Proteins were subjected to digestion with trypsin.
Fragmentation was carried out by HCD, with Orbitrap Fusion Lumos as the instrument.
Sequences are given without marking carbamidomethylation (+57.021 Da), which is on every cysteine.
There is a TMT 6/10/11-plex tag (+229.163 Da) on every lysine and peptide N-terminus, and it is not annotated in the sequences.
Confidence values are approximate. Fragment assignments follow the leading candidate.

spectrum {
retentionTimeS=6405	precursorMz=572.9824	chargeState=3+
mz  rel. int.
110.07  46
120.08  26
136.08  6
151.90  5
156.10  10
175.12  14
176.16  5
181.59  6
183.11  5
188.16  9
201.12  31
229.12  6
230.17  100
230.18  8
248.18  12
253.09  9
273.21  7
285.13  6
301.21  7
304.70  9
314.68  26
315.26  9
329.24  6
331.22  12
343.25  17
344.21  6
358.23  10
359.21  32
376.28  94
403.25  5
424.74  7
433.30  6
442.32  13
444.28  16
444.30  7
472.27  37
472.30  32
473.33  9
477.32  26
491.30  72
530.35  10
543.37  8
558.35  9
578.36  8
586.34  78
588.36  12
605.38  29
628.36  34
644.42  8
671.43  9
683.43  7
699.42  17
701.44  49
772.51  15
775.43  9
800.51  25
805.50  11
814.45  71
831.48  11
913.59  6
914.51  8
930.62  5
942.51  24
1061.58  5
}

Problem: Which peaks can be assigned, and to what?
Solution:
* 376.28 = y1 +K
* 491.30 = y2 +D
* 628.36 = y3 +H
* 314.68 = y3++
* 775.43 = y4 +F
* 359.21 = b1 +E
* 472.30 = b2 +L
* 586.34 = b3 +N
* 699.42 = b4 +L
* 814.45 = b5 +D
* 942.51 = b6 +Q
* 331.22 = a1
* 444.30 = a2
* 558.35 = a3
* 671.43 = a4
* 914.51 = a6
* 201.12 = internal LD-CO
* 229.12 = internal LD
* 253.09 = internal HD
* 285.13 = internal FH
* 110.07 = imm H
* 120.08 = imm F
* 230.17 = tag ion

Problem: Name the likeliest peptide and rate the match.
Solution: ELNLDQFHDK
Confidence: near certain, 99%